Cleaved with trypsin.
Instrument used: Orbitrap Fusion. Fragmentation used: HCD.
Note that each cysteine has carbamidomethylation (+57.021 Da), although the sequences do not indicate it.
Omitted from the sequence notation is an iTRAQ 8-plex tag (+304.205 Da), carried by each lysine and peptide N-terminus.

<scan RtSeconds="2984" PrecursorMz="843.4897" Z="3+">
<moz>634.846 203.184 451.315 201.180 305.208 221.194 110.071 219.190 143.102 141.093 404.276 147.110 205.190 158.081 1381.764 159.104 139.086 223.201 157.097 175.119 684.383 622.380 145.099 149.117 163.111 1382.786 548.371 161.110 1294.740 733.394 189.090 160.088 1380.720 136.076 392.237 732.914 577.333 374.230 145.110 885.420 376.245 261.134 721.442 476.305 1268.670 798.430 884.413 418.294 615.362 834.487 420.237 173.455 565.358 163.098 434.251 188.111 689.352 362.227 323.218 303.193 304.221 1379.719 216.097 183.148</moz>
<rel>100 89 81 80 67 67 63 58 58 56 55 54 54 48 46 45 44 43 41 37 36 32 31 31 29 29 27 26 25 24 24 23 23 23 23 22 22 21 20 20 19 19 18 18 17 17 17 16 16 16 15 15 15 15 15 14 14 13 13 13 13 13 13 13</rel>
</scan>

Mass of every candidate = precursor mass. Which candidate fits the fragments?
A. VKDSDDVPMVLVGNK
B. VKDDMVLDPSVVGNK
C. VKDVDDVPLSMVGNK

A, which is VKDSDDVPMVLVGNK. b and y ions matched: 12 for A, 6 for B and 6 for C.

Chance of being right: 0.99
Fragment annotation: intact tag 305.208 | b1 404.276 | y1 451.315 | b3 2+ 476.305 | y2 565.358 | b5 2+ 577.333 | y3 622.380 | b6 2+ 634.846 | b7 2+ 684.383 | y4 721.442 | b8 2+ 732.914 | b9 2+ 798.430 | b6 1268.670